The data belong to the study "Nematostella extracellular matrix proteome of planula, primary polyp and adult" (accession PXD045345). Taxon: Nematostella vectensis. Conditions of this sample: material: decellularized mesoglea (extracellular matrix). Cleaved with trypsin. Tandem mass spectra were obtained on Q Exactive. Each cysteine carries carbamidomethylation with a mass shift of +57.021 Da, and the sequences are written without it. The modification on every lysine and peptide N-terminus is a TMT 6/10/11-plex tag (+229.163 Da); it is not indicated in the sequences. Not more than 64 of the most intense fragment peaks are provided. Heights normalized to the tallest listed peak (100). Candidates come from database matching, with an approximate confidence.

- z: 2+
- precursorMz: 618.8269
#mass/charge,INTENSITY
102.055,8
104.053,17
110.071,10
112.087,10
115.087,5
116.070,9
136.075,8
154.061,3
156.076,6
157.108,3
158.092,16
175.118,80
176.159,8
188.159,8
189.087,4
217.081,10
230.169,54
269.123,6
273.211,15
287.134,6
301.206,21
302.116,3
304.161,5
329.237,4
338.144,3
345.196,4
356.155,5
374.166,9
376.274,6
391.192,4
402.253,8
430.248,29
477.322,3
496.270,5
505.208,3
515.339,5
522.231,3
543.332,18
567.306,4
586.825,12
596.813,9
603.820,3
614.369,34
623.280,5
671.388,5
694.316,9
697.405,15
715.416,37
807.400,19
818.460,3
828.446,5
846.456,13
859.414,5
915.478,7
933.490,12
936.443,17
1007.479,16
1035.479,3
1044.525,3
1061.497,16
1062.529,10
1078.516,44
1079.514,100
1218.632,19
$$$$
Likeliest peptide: AELATMSER
Estimated confidence: 99%
Mods: only the fixed ones | Theoretical neutral mass: 1235.6383 Da | Explained intensity: 61% | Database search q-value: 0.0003 | Species: Nematostella vectensis | Order not fixed by the main ion series: none
Explained peaks:
| m/z | ion |
|---|---|
| 102.06 | imm(E) |
| 104.05 | imm(M) |
| 112.09 | imm(R-NH3) |
| 157.11 | y1-H2O |
| 158.09 | y1-NH3 |
| 175.12 | y1 |
| 189.09 | SE-CO internal |
| 217.08 | SE internal |
| 230.17 | whole tag |
| 273.21 | a1 |
| 287.13 | y2-NH3 |
| 301.21 | b1 |
| 304.16 | y2 |
| 374.17 | y3-NH3 |
| 391.19 | y3 |
| 402.25 | a2 |
| 430.25 | b2 |
| 505.21 | y4-NH3 |
| 515.34 | a3 |
| 522.23 | y4 |
| 543.33 | b3 |
| 614.37 | b4 |
| 623.28 | y5 |
| 694.32 | y6 |
| 697.41 | b5-H2O |
| 715.42 | b5 |
| 807.40 | y7 |
| 818.46 | a6 |
| 828.45 | b6-H2O |
| 846.46 | b6 |
| 915.48 | b7-H2O |
| 933.49 | b7 |
| 936.44 | y8 |
| 1044.53 | b8-H2O |
| 1062.53 | b8 |